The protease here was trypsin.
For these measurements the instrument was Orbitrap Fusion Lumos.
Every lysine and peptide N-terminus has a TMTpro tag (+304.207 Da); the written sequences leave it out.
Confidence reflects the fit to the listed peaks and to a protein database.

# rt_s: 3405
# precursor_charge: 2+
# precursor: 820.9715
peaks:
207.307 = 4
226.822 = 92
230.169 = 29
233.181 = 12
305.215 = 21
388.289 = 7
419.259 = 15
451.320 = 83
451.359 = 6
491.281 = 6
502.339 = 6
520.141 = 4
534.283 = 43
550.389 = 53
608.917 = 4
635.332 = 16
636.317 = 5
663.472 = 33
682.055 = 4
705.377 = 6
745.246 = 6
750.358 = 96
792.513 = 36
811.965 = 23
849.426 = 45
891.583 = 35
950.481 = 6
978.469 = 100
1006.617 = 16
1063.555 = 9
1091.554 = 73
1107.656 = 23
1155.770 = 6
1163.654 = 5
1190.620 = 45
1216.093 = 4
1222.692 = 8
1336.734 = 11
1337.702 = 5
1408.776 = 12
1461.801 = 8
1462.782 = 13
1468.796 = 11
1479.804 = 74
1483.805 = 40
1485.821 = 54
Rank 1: NDTDVEIVK, probability 0.99
Mods: only the fixed ones
Precursor error: +0.4 ppm
Residues the ladder does not order: none
Fragment annotation:
305.215 cleaved tag
419.259 b1
451.320 y1
534.283 b2
550.389 y2
635.332 b3
663.472 y3
750.358 b4
792.513 y4
811.965 p-H2O 2+
849.426 b5
891.583 y5
978.469 b6
1006.617 y6
1063.555 a7
1091.554 b7
1107.656 y7
1190.620 b8
1222.692 y8